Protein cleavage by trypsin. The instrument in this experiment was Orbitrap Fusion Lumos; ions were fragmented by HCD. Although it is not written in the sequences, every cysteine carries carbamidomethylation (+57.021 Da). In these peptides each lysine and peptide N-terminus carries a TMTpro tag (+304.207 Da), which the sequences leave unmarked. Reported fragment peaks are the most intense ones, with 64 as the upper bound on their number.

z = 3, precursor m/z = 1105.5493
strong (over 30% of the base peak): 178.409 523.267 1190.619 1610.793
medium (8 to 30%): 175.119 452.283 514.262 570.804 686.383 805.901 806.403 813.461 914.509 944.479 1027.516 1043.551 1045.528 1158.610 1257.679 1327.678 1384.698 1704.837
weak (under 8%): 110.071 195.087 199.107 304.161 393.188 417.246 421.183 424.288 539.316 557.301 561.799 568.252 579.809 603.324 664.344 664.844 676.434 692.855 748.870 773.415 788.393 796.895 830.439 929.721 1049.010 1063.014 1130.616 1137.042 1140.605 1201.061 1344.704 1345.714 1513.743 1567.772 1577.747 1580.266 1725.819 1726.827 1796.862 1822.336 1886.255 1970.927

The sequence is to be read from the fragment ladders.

Converting the precursor at m/z 1105.5493 (3+) to neutral mass gives 3313.626 Da.

The y ions, taken from the C-terminus, build up from water plus a proton (19.018):
y1 175.119: +156.101 = R
y2 304.161: +129.042 = E
y3 417.246: +113.085 = L/I
y4 603.324: +186.078 = W
y6 813.461: +210.137 = maybe L/I + P; order not shown
y7 914.509: +101.048 = T
y8 1043.551: +129.042 = E
y9 1190.619: +147.068 = F
y10 1327.678: +137.059 = H
y11 1384.698: +57.020 = G
y12 1513.743: +129.045 = E
y13 1610.793: +97.050 = P
y14 1725.819: +115.026 = D
y15 1796.862: +71.043 = A
y17 1970.927: +174.065 = tentatively S + S
Spacing between the final y ion and MH+: 1343.71 = a stretch of undetermined residues

b ladder as read from the N-terminus, with a proton (1.007) as the base:
b1 452.283: +451.276 = F with the terminal +304.21
b2 539.316: +87.033 = S
b3 686.383: +147.067 = F
b4 773.415: +87.032 = S
b5 830.439: +57.024 = G
b6 944.479: +114.040 = N
b7 1045.528: +101.049 = T
b8 1158.610: +113.082 = L/I
b9 1257.679: +99.069 = V
b10 1344.704: +87.025 = S
b ion 1704.837: +360.133 = a stretch of undetermined residues

These steps get as far as FSFSGNTLVS<174.065>ADPEGHFET<210.137>WLER, leaving the gaps open. Read L as L or I.

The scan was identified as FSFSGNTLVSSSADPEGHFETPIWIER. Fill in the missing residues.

SS accounts for the 174.065 gap (calc. 174.064).
PI accounts for the 210.137 gap (calc. 210.137).
Total: 3313.622 Da calculated, 3313.626 Da from the precursor.

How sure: 0.99
Peaks accounted for: y13 at 1610.793; y9 at 1190.619; y6 at 813.461; y13^2+ M+1 at 806.403; y13^2+ at 805.901; y8 at 1043.551; b7 at 1045.528; y7 at 914.509; b9 at 1257.679; b8 at 1158.610; y11 at 1384.698; b14 at 1704.837; b3 at 686.383; b7-H2O at 1027.516; b6 at 944.479; b1 at 452.283; y10 at 1327.678; y1 at 175.119; b5 at 830.439; b4 at 773.415; y4 at 603.324; y3 at 417.246; imm. H at 110.071; b2 at 539.316; y2 at 304.161; y10^2+ M+1 at 664.844; y14 M+1 at 1726.827; y12 at 1513.743; internal GH at 195.087; b10 M+1 at 1345.714; y11^2+ at 692.855; y10^2+ at 664.344; internal PEGHF at 568.252; b10 at 1344.704; b18^2+ at 1063.014; y14 at 1725.819; b8-H2O at 1140.605; b20^2+ at 1201.061; a8 at 1130.616; internal PEGH at 421.183; y15 at 1796.862; y13-H2O^2+ at 796.895; internal TP at 199.107; y17 at 1970.927; a1 at 424.288